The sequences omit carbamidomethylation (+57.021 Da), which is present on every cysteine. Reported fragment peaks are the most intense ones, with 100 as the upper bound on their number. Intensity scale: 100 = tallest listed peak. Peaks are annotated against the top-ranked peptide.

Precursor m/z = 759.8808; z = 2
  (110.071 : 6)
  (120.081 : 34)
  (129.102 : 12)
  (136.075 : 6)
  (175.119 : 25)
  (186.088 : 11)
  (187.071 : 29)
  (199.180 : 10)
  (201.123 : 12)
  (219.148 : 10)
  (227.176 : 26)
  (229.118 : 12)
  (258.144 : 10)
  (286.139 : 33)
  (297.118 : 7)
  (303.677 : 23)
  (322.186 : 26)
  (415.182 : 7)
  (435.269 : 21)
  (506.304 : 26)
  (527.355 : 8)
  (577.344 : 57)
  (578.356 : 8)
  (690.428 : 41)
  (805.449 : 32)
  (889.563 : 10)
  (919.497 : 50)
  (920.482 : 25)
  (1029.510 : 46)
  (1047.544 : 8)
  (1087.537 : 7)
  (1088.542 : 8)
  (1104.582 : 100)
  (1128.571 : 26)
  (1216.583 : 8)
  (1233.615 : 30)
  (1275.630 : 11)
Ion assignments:
y1 +R: 175.119
y2 +F: 322.186
y3 +L: 435.269
y4 +A: 506.304
y5 +A: 577.344
y6 +I: 690.428
y7 +D: 805.449
y8 +N: 919.497
y9 +Q: 1047.544
y10 +G: 1104.582
y11 +E: 1233.615
b2 +AD: 187.071
b3 +V: 286.139
b4 +E: 415.182
y10-NH3: 1087.537
y11-NH3: 1216.583
a3: 258.144
int(GQ): 186.088
int(VE-CO): 201.123
int(VE): 229.118
imm. F: 120.081
y10-NH3 M+1: 1088.542
Proposed peptides: {"ADVEGQNDIAALFR": "80%", "ADVEGQNDLAALFR": "15%"}
Mass alone cannot separate the I and L versions.
Measured neutral mass: 1517.747 Da

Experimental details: Sampled organism(s): Burkholderia sp. H5.7(2011). Two Burkholderia strains isolated from uranium-contaminated soil were grown in microcosms with or without uranyl nitrate to study how they cope with uranium stress. Cell proteomes from treated and untreated cultures at day 1, the time of maximum uranium depletion, were compared by label-free shotgun proteomics alongside genome sequencing. Protease for the digest: trypsin. Spectra were acquired on Q Exactive.